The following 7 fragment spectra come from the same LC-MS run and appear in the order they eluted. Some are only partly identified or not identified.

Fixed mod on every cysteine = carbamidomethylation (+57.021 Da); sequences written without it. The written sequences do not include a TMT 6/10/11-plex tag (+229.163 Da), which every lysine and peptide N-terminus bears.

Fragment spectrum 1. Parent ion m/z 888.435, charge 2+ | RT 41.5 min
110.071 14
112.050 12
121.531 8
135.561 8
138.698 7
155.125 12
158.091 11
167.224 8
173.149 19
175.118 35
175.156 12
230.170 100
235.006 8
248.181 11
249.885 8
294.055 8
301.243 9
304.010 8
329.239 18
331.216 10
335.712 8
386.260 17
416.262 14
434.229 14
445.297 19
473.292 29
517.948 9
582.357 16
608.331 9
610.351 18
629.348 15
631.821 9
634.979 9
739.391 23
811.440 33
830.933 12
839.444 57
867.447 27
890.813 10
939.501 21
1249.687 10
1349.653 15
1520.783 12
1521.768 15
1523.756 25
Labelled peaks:
110.071	imm. H
158.091	y1-NH3
175.118	y1
230.170	tag ion
301.243	a1
329.239	b1
386.260	b2
416.262	y3
445.297	a3
473.292	b3
582.357	a4
610.351	b4
631.821	b11-H3PO4^2
739.391	b5
811.440	y8-H3PO4
839.444	prec-H3PO4^2
867.447	b6
939.501	y9-H3PO4
1349.653	y13-H3PO4
Possible sequences:
- VGSHEQPSGAT[+79.9663]LQR 60%
- VGSHEQPS[+79.9663]GATLQR 40%
Same sequence; the site is what is uncertain.
Measured neutral mass: 1774.855 Da

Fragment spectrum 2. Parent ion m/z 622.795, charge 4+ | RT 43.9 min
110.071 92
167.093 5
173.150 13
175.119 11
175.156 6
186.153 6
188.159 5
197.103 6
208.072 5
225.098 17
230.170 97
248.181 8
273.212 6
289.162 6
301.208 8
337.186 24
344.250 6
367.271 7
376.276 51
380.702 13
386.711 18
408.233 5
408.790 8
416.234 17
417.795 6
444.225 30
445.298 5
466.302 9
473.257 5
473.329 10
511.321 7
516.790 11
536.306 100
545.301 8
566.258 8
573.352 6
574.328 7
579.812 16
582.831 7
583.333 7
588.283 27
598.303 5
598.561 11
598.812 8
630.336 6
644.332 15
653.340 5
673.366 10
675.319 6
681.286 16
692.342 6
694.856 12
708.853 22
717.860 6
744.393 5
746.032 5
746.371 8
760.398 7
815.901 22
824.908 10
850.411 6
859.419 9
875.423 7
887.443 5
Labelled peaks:
110.071	imm. H
197.103	int SH-CO
225.098	int SH
230.170	tag ion
273.212	a1
301.208	b1
337.186	y3^2
376.276	y1
380.702	y4^2
416.234	b2
445.298	int SK
473.257	b3
516.790	b6^2
536.306	y2
545.301	b7^2
579.812	b8-H3PO4^2
588.283	b4
598.303	prec-H3PO4^4
644.332	b9-H3PO4^2
673.366	y3
675.319	b5
708.853	b10-H3PO4^2
760.398	y4
815.901	b12-H3PO4^2
859.419	b13-H3PO4^2
875.423	y5
Possible sequences:
- ADGDSKGS[+79.9663]EEVDSHCK 99%
Theoretical neutral mass: 2487.1557 Da; Measured neutral mass: 2487.151 Da

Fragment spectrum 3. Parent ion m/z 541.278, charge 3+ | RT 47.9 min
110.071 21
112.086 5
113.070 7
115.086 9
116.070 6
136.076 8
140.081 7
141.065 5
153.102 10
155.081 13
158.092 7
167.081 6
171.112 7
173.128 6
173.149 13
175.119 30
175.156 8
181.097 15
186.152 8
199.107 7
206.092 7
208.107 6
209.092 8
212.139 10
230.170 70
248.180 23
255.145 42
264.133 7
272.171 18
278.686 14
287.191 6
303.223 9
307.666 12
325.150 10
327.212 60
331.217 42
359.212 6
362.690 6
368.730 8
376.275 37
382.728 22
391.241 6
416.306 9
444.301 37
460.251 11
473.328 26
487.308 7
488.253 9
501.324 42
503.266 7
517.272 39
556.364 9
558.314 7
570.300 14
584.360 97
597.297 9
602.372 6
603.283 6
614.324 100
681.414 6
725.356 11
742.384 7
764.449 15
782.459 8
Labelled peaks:
112.086	imm. R-NH3
155.081	int PG
158.092	y1-NH3
171.112	int LG
175.119	y1
181.097	int PT-H2O
199.107	int PT
230.170	tag ion
255.145	y2-NH3
272.171	y2
303.223	a1
307.666	y6^2
331.217	b1
362.690	y7-H2O^2
416.306	a2
444.301	b2
460.251	y4
473.328	a3
501.324	b3
517.272	y5
584.360	b4-H3PO4
597.297	y6-NH3
614.324	y6
681.414	b5-H3PO4
725.356	y7-NH3
742.384	y7
782.459	b6-H3PO4
Possible sequences:
- TLGT[+79.9663]PTQPGSTPR 60%
- TLGTPT[+79.9663]QPGSTPR 40%
Same sequence; the site is what is uncertain.
Measured neutral mass: 1620.812 Da

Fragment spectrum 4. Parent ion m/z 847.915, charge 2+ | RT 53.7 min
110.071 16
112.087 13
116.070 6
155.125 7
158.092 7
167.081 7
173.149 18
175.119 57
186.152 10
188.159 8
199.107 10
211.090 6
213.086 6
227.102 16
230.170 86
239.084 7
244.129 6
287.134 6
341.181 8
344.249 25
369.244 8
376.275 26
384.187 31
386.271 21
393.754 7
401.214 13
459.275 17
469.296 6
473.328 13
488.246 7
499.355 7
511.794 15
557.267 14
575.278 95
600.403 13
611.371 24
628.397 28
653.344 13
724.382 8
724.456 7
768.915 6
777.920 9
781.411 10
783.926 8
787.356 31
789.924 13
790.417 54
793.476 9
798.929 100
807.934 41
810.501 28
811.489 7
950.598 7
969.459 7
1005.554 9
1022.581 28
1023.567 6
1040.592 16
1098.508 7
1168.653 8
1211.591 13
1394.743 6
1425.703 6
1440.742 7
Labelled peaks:
112.087	imm. R-NH3
158.092	y1-NH3
175.119	y1
199.107	int PE-CO
213.086	int PD
227.102	int PE
230.170	tag ion
287.134	y2-NH3
384.187	y3-NH3
386.271	b1
401.214	y3
488.246	y4
499.355	b2
511.794	b7-H3PO4^2
557.267	y5-H2O
575.278	y5
600.403	a3
611.371	b3-NH3
628.397	b3
724.456	b4-NH3
787.356	y7
798.929	prec-H3PO4^2
810.501	b5-H3PO4
969.459	y9-H3PO4
1022.581	b7-H3PO4
1098.508	y10-H3PO4
1211.591	y11-H3PO4
Possible sequences:
- RLEIS[+79.9663]PDSSPER 99%
Theoretical neutral mass: 1693.8239 Da; Measured neutral mass: 1693.815 Da

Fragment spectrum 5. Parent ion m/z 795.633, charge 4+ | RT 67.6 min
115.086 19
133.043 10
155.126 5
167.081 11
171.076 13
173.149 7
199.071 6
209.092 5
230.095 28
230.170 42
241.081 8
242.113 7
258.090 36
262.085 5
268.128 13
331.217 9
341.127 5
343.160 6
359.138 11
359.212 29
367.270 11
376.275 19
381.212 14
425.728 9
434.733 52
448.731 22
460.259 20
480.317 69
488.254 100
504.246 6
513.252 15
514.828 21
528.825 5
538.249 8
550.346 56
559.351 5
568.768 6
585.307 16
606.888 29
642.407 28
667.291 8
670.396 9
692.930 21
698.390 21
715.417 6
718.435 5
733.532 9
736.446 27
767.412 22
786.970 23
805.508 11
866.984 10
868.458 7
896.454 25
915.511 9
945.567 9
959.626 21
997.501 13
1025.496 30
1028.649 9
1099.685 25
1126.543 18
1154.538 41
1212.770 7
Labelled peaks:
133.043	imm. C(cam)
230.095	int PC-CO
230.170	tag ion
258.090	int PC
262.085	int CT
331.217	a1
341.127	int PCT-H2O
359.138	int PCT
359.212	b1
367.270	y2^2
376.275	y1
460.259	a2
480.317	y4^2
488.254	b2
514.828	y5-H3PO4^2
550.346	y6-H3PO4^2
585.307	b3
606.888	y7-H3PO4^2
642.407	y8-H3PO4^2
670.396	a4
692.930	y9-H3PO4^2
698.390	b4
733.532	y2
736.446	y10-H3PO4^2
767.412	b5-H3PO4
786.970	y11-H3PO4^2
866.984	y12-H3PO4^2
896.454	b6-H3PO4
915.511	y13-H3PO4^2
959.626	y4
1025.496	b7-H3PO4
1028.649	y5-H3PO4
1099.685	y6-H3PO4
1154.538	b8-H3PO4
1212.770	y7-H3PO4
Possible sequences:
- EEPLS[+79.9663]EEEPCTSTAIAS[+79.9663]PEKK 99%
Theoretical neutral mass: 3178.5002 Da; Measured neutral mass: 3178.503 Da

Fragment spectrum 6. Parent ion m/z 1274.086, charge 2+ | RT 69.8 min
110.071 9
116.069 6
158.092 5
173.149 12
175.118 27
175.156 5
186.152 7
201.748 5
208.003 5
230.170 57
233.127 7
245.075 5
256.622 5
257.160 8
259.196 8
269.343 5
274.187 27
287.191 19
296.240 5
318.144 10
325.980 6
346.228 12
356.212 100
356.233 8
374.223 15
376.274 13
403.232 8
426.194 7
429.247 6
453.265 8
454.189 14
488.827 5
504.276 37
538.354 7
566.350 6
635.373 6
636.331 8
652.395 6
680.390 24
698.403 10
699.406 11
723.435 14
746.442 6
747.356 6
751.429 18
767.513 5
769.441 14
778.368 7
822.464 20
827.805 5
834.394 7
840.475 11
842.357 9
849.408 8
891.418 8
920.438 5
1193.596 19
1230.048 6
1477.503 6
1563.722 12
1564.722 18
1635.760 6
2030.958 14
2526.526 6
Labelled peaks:
158.092	y1-NH3
175.118	y1
230.170	tag ion
257.160	y2-NH3
259.196	a1
274.187	y2
287.191	b1
318.144	int PYG
356.212	b2-H3PO4
403.232	y3
426.194	a2
453.265	b3-H3PO4
454.189	b2
504.276	y4
566.350	b4-H3PO4
680.390	b5-H3PO4
747.356	y6
751.429	b6-H3PO4
778.368	b5
822.464	b7-H3PO4
834.394	y7
849.408	b6
920.438	b7
1563.722	y14-CH4SO
1564.722	y14-CH4SO 13C
Possible sequences:
- GS[+79.9663]PLNAAPYGIESM[+15.9949]SQDTEVR 99%
Theoretical neutral mass: 2546.1563 Da; Measured neutral mass: 2546.157 Da

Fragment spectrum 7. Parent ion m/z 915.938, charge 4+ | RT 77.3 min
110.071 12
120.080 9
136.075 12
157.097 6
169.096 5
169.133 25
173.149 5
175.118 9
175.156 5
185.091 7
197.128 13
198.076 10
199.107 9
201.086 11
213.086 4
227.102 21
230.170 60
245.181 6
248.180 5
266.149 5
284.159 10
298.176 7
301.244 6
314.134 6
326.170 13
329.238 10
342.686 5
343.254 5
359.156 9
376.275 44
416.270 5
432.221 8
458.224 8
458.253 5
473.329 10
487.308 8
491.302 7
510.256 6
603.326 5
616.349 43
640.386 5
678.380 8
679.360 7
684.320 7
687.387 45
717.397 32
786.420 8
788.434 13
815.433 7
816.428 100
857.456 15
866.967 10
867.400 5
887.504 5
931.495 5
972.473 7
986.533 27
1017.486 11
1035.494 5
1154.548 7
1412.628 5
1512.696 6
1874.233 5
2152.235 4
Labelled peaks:
110.071	imm. H
157.097	int SP-CO
169.096	int AP
169.133	int PV-CO
185.091	int SP
197.128	int PV
199.107	int PE-CO
201.086	int AE
227.102	int PE
230.170	tag ion
266.149	int PVS-H2O
284.159	int PVS
301.244	a1
314.134	int SPE
326.170	int PEV
329.238	b1
359.156	int TQE
376.275	y1
416.270	b2
458.224	int EVTQ
487.308	b3
491.302	y2
510.256	int PVSPE
616.349	b4
684.320	int PEVTQE
687.387	b5
717.397	y4
786.420	y5-H3PO4
788.434	a6
816.428	b6
857.456	y6-H3PO4
986.533	b8
1017.486	y7-H3PO4
1154.548	y8-H3PO4
1412.628	y10-H3PO4
1512.696	b26-NH3^2
Possible sequences:
- VSAEAEVAPVSPEVTQEVVEEHCAS[+79.9663]PEDK 99%
Theoretical neutral mass: 3659.7319 Da; Measured neutral mass: 3659.723 Da

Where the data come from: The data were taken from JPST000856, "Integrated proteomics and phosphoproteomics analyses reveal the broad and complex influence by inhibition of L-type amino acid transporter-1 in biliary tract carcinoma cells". Sample from Homo sapiens. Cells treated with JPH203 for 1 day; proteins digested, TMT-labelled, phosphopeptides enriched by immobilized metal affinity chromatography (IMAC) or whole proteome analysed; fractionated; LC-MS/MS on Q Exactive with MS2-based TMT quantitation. The sample: strain: HuCCT1; material: biliary tract cancer cells; extract: IMAC phosphopeptide enrichment. Protease used: trypsin. The data come from Q Exactive.